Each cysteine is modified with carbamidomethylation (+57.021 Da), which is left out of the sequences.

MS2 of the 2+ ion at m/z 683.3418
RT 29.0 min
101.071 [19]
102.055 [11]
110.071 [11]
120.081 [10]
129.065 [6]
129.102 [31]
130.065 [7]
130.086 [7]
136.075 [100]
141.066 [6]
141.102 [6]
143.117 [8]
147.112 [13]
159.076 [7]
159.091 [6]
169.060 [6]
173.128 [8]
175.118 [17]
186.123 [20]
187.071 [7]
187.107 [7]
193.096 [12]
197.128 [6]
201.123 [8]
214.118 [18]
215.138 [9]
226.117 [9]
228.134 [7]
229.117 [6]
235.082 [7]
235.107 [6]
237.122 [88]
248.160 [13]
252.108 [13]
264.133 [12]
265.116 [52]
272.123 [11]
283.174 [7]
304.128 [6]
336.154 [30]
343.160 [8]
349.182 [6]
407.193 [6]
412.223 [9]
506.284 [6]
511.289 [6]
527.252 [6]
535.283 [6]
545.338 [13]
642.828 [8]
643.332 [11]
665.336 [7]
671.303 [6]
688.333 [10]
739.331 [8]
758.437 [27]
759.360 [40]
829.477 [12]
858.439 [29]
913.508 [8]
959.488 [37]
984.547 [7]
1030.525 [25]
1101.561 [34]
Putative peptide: TYAATVAH[+15.9949]SVSSR
Confidence: probable
Formula: C57H92N18O21
Calculated mass: 1364.6684 Da
Precursor error: +0.4 ppm
Bonds covered: 8 of 12
Protein match: 60S ribosomal protein L32 (PTTT1_LOCUS40310, A0A8J9X6K8)
Residues: 95-107
Taxon: Phaeodactylum tricornutum
Stretches of unproven order: T1-Y2, V6-A7, S9-V10
Peak annotations:
- y1 +R, 175.118
- y3 +SS, 349.182
- y5 +SV, 535.283
- y6 +H[+15.9949], 688.333
- y8 +VA, 858.439
- y9 +T, 959.488
- y10 +A, 1030.525
- y11 +A, 1101.561
- b2 +TY, 265.116
- b3 +A, 336.154
- b4 +A, 407.193
- y6-17, 671.303
- a2, 237.122
- int TV-28, 173.128
- int SV, 187.107
- int TV, 201.123
- int YA, 235.107
- imm H, 110.071
- imm Y, 136.075

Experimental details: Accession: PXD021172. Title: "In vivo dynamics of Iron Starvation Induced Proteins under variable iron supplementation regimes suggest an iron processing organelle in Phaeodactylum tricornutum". Sampled organism(s): Phaeodactylum tricornutum. The digestion used trypsin. Tandem mass spectra were obtained on Q Exactive Plus.